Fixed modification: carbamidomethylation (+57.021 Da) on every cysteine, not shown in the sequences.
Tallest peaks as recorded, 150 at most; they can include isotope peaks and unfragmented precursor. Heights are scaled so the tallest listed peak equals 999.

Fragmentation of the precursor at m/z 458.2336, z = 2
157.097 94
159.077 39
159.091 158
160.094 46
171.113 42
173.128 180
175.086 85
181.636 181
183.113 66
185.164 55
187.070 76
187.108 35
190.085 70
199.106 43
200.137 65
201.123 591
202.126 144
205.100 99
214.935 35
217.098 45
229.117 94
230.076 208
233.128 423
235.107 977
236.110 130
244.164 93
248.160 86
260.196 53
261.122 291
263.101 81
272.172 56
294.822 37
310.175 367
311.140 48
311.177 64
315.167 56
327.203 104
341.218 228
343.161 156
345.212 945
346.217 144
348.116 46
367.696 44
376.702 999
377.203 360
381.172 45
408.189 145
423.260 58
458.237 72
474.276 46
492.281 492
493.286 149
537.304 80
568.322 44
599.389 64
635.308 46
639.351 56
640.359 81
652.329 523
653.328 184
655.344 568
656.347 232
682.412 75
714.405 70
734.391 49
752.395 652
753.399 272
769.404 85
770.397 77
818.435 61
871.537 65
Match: YPYFPTK
Match confidence: 0.99
Could also be: none in contention
Molecular formula: C47H62N8O11
Theoretical neutral mass: 914.4538 Da
Error: -1.3 ppm
Share of listed intensity explained: 49%
Cleavages seen: 5 of 6
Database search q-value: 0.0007
Protein match: Actin-related protein 5 (ARP5, P53946)
Residues whose order the peaks leave open: T6-K7
Peak identities: 171.11 (int PT-CO); 199.11 (int PT); 233.13 (a2); 248.16 (y2); 261.12 (b2); 311.14 (int YF); 327.20 (y3-H2O); 345.21 (y3); 346.22 (y3 isotope); 367.70 (y6-H2O²⁺); 376.70 (y6²⁺); 377.20 (y6²⁺ isotope); 408.19 (int PYF); 458.24 (prec²⁺); 492.28 (y4); 493.29 (y4 isotope); 655.34 (y5); 656.35 (y5 isotope); 734.39 (y6-H2O); 752.40 (y6); 753.40 (y6 isotope)

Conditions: Source species: Saccharomyces cerevisiae. Recorded for this sample: strain: BY4741; material: isolated vacuoles; genotype: vps35 deletion; time: stationary phase. Enzyme used for proteolysis: trypsin. Tandem mass spectra were obtained on Orbitrap Eclipse by means of HCD fragmentation.